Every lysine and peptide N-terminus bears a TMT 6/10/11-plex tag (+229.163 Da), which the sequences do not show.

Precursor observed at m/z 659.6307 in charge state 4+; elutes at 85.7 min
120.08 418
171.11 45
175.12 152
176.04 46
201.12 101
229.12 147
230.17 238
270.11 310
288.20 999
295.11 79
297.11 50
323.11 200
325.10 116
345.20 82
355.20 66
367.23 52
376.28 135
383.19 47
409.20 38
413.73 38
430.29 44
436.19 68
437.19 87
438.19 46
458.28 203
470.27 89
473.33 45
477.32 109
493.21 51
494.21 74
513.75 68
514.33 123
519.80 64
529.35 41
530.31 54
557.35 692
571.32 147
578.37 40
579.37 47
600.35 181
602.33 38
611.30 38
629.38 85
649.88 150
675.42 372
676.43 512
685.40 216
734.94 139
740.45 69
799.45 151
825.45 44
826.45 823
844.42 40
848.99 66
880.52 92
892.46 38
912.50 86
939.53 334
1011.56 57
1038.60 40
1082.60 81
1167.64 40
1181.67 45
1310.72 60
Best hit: DIVPGDIVEVAVGDKVPADIR [likely, 70%]; else DIVPGDIVEVAVGDKVPADLR [unlikely, 30%]
The sequence fits with Ile and with Leu.
Observed mass: 2634.494 Da
Fragment ions, taking the likeliest candidate:
120.08 418 ?
171.11 45 internal VA
175.12 152 y_1
176.04 46 ?
201.12 101 internal DI-CO
229.12 147 internal DI
230.17 238 intact tag
270.11 310 internal PGD
288.20 999 y_2
295.11 79 ?
297.11 50 ?
323.11 200 ?
325.10 116 ?
345.20 82 b_1
355.20 66 ?
367.23 52 ?
376.28 135 ?
383.19 47 internal PGDI
409.20 38 ?
413.73 38 ?
430.29 44 a_2
436.19 68 ?
437.19 87 ?
438.19 46 ?
458.28 203 b_2
470.27 89 ?
473.33 45 ?
477.32 109 ?
493.21 51 ?
494.21 74 ?
513.75 68 ?
514.33 123 y_7^2+
519.80 64 ?
529.35 41 a_3
530.31 54 internal GDK
557.35 692 b_3
571.32 147 y_5
578.37 40 ?
579.37 47 ?
600.35 181 y_9^2+
602.33 38 ?
611.30 38 internal PGDIVE
629.38 85 internal VGDK
649.88 150 y_10^2+
675.42 372 ?
676.43 512 ?
685.40 216 y_11^2+
734.94 139 y_12^2+
740.45 69 ?
799.45 151 y_13^2+
825.45 44 ?
826.45 823 b_6
844.42 40 ?
848.99 66 y_14^2+
880.52 92 ?
892.46 38 ?
912.50 86 ?
939.53 334 b_7
1011.56 57 ?
1038.60 40 b_8
1082.60 81 ?
1167.64 40 b_9
1181.67 45 y_9-H2O
1310.72 60 ?

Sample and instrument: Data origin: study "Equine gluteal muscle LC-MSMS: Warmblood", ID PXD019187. Species sampled: Equus caballus. Sample details: strain: Warmblood; material: gluteus medius muscle; mixed groups: myofibrillar myopathy and control horses in one TMT10 set; extract: RIPA buffer protein extract, tryptic peptides. The digest was prepared with trypsin. The instrument used was Q Exactive HF.